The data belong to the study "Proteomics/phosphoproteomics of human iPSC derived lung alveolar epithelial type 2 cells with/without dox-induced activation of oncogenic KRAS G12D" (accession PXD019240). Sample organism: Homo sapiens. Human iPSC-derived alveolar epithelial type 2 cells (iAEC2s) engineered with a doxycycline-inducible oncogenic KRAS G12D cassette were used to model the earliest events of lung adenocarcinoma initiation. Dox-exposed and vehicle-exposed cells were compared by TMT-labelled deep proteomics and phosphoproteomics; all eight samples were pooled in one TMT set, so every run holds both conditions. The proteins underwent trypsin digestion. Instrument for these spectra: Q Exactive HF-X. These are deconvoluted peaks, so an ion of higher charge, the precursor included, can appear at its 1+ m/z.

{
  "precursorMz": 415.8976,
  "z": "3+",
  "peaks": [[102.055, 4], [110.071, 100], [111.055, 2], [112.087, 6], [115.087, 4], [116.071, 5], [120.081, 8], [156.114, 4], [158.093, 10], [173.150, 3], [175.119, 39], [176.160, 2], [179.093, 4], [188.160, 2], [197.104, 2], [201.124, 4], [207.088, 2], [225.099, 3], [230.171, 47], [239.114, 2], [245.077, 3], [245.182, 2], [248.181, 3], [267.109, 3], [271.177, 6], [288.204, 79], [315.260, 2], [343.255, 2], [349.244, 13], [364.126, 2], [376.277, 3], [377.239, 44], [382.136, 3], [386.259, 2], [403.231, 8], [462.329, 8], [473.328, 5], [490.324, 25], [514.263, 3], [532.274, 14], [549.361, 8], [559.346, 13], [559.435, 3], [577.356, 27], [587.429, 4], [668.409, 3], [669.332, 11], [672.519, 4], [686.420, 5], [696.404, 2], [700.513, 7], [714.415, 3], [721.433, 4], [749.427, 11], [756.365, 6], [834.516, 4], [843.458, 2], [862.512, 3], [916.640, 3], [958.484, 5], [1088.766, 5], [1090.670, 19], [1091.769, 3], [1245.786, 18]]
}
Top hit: [TMT6plex]-FLSHEDLR (confident, 99%)
PTMs: a TMT 6/10/11-plex tag on the N-terminus
Molecular formula: C53[13C]4H89N14[15N]O16
Calculated mass: 1244.6716 Da
Share of listed intensity explained: 79%
Backbone bonds with an ion: 7 of 7
Taxon: Homo sapiens
Residues whose order the peaks leave open: none
Fragment matches:
imm H: 110.071
y2: 288.204
tag ion: 230.171
b1: 377.239
y1: 175.119
b3: 577.356
b2: 490.324
y4: 532.274
b3-18: 559.346
a1: 349.244
y5: 669.332
y1-17: 158.093
imm F: 120.081
a3: 549.361
y3: 403.231
a2: 462.329
y2-17: 271.177
imm R-17: 112.087
y6: 756.365
b6: 958.484
a4: 686.420
imm E: 102.055
internal LS: 201.124
internal HED: 382.136
internal HE: 267.109
y4-18: 514.263
b4: 714.415
internal SH: 225.099
internal ED: 245.077
b4-18: 696.404
internal SH-28: 197.104
internal HE-28: 239.114
internal SH-18: 207.088
b5: 843.458
internal HED-18: 364.126